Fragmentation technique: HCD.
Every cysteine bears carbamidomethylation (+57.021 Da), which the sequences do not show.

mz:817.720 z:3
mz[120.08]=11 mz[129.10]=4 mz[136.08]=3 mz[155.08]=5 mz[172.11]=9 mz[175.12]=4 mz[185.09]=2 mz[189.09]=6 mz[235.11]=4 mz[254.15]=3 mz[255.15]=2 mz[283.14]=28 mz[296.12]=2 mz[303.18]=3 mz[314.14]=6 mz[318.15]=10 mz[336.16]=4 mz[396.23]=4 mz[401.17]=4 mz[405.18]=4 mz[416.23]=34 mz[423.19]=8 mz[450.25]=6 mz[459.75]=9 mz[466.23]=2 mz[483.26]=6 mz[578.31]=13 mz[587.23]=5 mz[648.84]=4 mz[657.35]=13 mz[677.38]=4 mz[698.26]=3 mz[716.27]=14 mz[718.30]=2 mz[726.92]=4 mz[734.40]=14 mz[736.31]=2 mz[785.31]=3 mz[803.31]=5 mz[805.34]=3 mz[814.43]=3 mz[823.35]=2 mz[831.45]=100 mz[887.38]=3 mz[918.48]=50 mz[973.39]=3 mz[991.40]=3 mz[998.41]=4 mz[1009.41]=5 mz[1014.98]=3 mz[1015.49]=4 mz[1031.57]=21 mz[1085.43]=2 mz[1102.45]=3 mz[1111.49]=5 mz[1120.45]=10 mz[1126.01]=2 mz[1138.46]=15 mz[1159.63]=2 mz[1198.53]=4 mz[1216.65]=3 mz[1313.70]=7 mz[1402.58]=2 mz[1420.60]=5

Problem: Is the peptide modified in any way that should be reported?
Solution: No, none to report.

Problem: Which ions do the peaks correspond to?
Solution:
mz,ion
175.12,y1 +R
303.18,y2 +Q
450.25,y3 +F
578.31,y4 +Q
677.38,y5 +V
734.40,y6 +G
831.45,y7 +P
416.23,y7++
918.48,y8 +S
459.75,y8++
1031.57,y9 +L
1159.63,y10 +Q
1216.65,y11 +G
1313.70,y12 +P
657.35,y12++
1014.98,y19++
189.09,b2 +ST
336.16,b3 +F
423.19,b4 +S
736.31,b7 +PTD
823.35,b8 +S
1009.41,b10 +GE
1138.46,b11 +E
1420.60,b14 +PGQ
814.43,y7-NH3
648.84,y12-NH3++
318.15,b3-H2O
405.18,b4-H2O
805.34,b8-H2O
991.40,b10-H2O
1120.45,b11-H2O
1402.58,b14-H2O
155.08,internal-PG
185.09,internal-SP
235.11,internal-FS
254.15,internal-PGV
283.14,internal-PGQ
296.12,internal-PTD-H2O
314.14,internal-PTD
396.23,internal-PGQL
401.17,internal-SPTD
483.26,internal-PGQLS
587.23,internal-PTDSGE
120.08,immonium F
1015.49,y19++ isotope

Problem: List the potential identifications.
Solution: STFSPTDSGEEPGQLSPGVQFQR [almost certain, 99%]

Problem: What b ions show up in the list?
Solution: b2, b3, b4, b7, b8, b10, b11 and b14.

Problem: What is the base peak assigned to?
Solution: Peak at m/z 831.45, assigned y7: the last 7 residues (PGVQFQR), charge 1+.

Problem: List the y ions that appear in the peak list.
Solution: y1, y2, y3, y4, y5, y6, y7, y8, y9, y10, y11, y12 and y19.